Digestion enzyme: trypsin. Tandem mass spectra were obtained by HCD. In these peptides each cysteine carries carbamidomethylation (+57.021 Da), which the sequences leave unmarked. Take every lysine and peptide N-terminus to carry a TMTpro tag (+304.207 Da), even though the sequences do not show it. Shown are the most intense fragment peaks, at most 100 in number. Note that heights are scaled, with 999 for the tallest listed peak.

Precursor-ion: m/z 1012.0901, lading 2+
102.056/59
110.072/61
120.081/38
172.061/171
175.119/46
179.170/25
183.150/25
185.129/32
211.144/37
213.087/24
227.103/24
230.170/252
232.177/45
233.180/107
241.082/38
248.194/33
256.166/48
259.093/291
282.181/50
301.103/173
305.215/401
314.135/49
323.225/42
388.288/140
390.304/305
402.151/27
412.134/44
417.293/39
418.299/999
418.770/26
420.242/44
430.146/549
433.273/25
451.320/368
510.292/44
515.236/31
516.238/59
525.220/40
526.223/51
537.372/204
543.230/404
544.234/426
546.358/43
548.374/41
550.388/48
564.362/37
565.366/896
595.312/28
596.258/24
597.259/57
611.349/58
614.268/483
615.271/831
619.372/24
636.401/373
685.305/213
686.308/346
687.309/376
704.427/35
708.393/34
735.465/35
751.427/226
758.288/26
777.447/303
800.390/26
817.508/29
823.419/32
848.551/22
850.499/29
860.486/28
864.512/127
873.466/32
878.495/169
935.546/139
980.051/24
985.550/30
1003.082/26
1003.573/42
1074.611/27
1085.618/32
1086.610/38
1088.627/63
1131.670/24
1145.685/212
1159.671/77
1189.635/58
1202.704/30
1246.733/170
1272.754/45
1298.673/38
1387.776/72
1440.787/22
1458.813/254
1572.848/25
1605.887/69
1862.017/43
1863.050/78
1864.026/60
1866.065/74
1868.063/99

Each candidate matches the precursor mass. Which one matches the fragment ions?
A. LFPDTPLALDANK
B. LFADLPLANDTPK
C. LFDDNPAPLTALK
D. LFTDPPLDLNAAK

Choice A (LFPDTPLALDANK). Ion types: b and y; matched: 18 for A, 15 for B, 6 for C and 10 for D.

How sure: 0.99
Interpreted peaks: 120.081 [Imm-F]; 183.150 [internal PL-CO]; 185.129 [internal LA]; 211.144 [internal PL]; 213.087 [internal PD]; 282.181 [internal PLA]; 305.215 [intact tag]; 314.135 [internal PDT]; 390.304 [a1]; 418.299 [b1]; 451.320 [y1]; 510.292 [internal PLALD]; 537.372 [a2]; 565.366 [b2]; 595.312 [internal PDTPLA]; 619.372 [y3-NH3]; 636.401 [y3]; 751.427 [y4]; 777.447 [b4]; 850.499 [a5]; 860.486 [b5-H2O]; 864.512 [y5]; 878.495 [b5]; 935.546 [y6]; 1003.082 [parent-H2O(2+)]; 1003.573 [parent-NH3(2+)]; 1088.627 [b7]; 1131.670 [a8]; 1145.685 [y8]; 1159.671 [b8]; 1246.733 [y9]; 1272.754 [b9]; 1387.776 [b10]; 1458.813 [b11]; 1572.848 [b12]; 1605.887 [y12]